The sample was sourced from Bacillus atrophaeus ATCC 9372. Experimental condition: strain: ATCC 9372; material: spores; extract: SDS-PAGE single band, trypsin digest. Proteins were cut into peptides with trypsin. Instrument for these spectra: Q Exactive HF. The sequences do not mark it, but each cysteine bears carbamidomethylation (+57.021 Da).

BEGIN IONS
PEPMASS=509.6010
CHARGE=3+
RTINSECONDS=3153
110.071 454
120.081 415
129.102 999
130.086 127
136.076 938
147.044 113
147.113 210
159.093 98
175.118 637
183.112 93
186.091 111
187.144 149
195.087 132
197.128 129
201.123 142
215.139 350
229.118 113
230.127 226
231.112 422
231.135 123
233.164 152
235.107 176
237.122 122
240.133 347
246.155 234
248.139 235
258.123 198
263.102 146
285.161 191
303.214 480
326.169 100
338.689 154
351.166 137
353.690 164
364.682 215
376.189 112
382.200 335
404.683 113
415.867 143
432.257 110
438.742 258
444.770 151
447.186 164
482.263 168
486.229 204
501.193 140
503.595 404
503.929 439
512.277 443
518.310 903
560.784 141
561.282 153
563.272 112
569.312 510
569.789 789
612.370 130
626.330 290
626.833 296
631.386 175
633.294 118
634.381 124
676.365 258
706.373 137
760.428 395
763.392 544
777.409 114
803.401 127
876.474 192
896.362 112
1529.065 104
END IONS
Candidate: QFIDFIGHHEKR
Estimated probability: 99%
Other possibilities: nothing close
Modified residues: none; Monoisotopic mass: 1525.7790 Da; Mass error: +1.4 ppm; Intensity explained: 50%; Bonds covered: 10 of 11; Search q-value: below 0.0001; Species: Bacillus atrophaeus; Stretches of unproven order: Q1-F2
Ion assignments: 110.071 is H immonium, 120.081 is F immonium, 175.118 is y1, 195.087 is GH internal, 201.123 is ID-28 internal, 229.118 is ID internal, 235.107 is DF-28 internal, 248.139 is a2, 258.123 is b2-18, 263.102 is DF internal, 285.161 is y4^2, 303.214 is y2, 353.690 is y5^2, 382.200 is y6^2, 432.257 is y3, 438.742 is y7^2, 486.229 is b4-18, 503.595 is prec-18^3, 503.929 is prec-17^3, 512.277 is y8^2, 560.784 is y9-18^2, 561.282 is y9-17^2, 569.312 is y4, 569.789 is y9^2, 626.330 is y10^2, 626.833 is y10^2 M+1, 633.294 is b5-18, 706.373 is y5, 763.392 is y6, 803.401 is b7-18, 876.474 is y7